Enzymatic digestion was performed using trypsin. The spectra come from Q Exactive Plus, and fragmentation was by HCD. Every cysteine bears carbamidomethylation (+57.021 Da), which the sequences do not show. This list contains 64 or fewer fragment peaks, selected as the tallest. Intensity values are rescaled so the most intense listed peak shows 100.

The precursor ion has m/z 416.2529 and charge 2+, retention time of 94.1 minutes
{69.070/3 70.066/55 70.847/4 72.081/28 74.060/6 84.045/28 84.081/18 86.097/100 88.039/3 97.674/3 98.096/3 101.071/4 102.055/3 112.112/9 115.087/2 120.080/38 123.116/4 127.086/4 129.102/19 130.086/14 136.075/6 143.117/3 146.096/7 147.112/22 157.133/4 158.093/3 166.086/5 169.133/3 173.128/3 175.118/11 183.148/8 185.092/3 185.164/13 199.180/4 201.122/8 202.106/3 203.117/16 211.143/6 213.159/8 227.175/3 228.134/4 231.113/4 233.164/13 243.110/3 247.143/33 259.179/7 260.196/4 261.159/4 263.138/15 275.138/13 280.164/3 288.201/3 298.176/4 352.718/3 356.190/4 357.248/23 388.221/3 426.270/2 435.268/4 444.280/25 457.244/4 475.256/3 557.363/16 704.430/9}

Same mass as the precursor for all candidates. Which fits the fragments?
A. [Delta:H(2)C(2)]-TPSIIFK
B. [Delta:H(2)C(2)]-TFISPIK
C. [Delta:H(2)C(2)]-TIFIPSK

B, i.e. [Delta:H(2)C(2)]-TFISPIK. Matched b and y ions: 3 for A, 10 for B and 5 for C.

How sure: probable, 85%
Peak identities: immonium P (70.066); immonium T (74.060); immonium K-NH3 (84.081); immonium L/I (86.097); immonium F (120.080); y1-H2O (129.102); y1-NH3 (130.086); y1 (147.112); IS-CO internal (173.128); PI-CO internal (183.148); SP internal (185.092); IS internal (201.122); PI internal (211.143); FI-CO internal (233.164); a2 (247.143); y2 (260.196); FI internal (261.159); b2 (275.138); ISP-H2O internal (280.164); ISP internal (298.176); y6²⁺ (352.718); y3 (357.248); b3 (388.221); y4-H2O (426.270); y4 (444.280); b4-H2O (457.244); b4 (475.256); y5 (557.363); y6 (704.430)